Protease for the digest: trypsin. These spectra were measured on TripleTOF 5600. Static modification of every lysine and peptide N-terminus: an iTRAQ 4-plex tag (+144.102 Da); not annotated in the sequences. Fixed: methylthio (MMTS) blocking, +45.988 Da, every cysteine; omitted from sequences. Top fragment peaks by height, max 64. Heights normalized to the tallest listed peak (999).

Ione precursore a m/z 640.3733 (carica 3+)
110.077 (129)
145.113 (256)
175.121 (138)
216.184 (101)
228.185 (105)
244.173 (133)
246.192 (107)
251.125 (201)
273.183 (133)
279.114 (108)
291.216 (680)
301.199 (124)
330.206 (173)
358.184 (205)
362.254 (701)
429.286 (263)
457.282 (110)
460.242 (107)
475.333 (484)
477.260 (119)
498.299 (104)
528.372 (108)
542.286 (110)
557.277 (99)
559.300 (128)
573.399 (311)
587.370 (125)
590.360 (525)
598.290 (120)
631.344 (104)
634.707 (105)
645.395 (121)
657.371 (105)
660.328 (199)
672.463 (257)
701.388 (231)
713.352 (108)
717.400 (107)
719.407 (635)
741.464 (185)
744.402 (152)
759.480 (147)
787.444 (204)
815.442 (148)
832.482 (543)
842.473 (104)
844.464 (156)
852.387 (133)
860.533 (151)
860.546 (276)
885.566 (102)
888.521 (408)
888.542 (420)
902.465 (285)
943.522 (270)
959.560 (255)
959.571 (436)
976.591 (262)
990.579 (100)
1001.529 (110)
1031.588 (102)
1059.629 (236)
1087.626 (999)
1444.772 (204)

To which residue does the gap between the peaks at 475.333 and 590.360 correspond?
Peak-to-peak difference 115.027; matches aspartate (D), residue mass 115.027.

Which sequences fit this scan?
VGKVSEAQIEDIAK (almost certain, 99%)

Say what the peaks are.
1087.626 [b8], 362.254 [y2], 291.216 [y1], 719.407 [y5], 832.482 [y6], 590.360 [y4], 475.333 [y3], 959.571 [b7], 888.542 [b6], 573.399 [b3], 860.546 [a6], 943.522 [y7-NH3], 672.463 [b4], 701.388 [y5-H2O], 1444.772 [b11], 244.173 [b1], 301.199 [b2], 634.707 [parent-NH3+++], 1031.588 [y8], 216.184 [a1]

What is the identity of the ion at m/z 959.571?
m/z 959.571 is due to b7, that is, the first 7 residues (VGKVSEA), charge 1+.

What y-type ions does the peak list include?
y1, y2, y3, y4, y5, y6 and y8.

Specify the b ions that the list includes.
b1, b2, b3, b4, b6, b7, b8 and b11.

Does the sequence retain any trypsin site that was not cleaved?
missed=1; after K3.